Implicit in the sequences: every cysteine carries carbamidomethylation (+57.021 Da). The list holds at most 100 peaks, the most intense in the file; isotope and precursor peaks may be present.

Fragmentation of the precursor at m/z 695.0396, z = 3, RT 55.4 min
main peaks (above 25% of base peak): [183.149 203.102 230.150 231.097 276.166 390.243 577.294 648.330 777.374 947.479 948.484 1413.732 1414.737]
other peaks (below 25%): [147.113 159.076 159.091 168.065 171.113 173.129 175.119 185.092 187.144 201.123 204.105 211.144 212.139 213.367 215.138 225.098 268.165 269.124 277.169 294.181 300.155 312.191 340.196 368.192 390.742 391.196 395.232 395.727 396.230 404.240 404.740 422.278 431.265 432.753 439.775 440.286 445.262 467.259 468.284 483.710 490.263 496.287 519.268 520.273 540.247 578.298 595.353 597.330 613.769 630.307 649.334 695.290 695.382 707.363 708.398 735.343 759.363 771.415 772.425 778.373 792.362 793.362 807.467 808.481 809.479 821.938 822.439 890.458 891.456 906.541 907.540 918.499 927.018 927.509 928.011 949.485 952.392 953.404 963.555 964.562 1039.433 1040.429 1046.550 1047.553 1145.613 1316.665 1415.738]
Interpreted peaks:
175.12  y1
276.17  y2
391.20  y3
490.26  y4
577.29  y5
648.33  y6
777.37  y7
890.46  y8
947.48  y9
1046.55  y10
1145.61  y11
1316.67  y13
1413.73  y14
707.36  y14²⁺
771.42  y15²⁺
821.94  y16²⁺
927.02  y18²⁺
231.10  b2
597.33  b12²⁺
759.36  y7-H2O
918.50  y18-NH3²⁺
203.10  a2
300.16  a3
159.08  internal AS
171.11  internal GL
183.15  internal PL-CO
187.14  internal LT-CO
211.14  internal PL
212.14  internal TK-H2O
215.14  internal LT
230.15  internal TK
269.12  internal PGN
294.18  internal PLT-H2O
312.19  internal PLT
368.19  internal PGNV
440.29  internal PLTK
467.26  internal PGNVV
204.11  a2+i
277.17  y2+i
578.30  y5+i
649.33  y6+i
778.37  y7+i
822.44  y16²⁺+i
891.46  y8+i
948.48  y9+i
949.49  y9+2i
1047.55  y10+i
1414.74  y14+i
1415.74  y14+2i
Peptide: TEPLTKPGNVVGLEASVDTR
P(correct): 99%
Modifications: none; Molecular formula: C89H151N25O32; Monoisotopic mass: 2082.0957 Da; Error: +0.6 ppm; Intensity explained: 72%; Bonds covered: 16 of 19; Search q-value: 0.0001; Order taken from the database: T1-E2, P3-L4, G8-N9

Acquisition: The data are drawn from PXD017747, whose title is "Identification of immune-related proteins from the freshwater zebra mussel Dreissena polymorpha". The sample under study is from Dreissena polymorpha. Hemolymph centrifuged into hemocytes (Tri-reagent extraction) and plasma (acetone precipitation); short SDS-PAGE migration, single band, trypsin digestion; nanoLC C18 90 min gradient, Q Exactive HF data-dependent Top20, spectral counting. Enzyme: trypsin. MS/MS acquired on Q Exactive HF.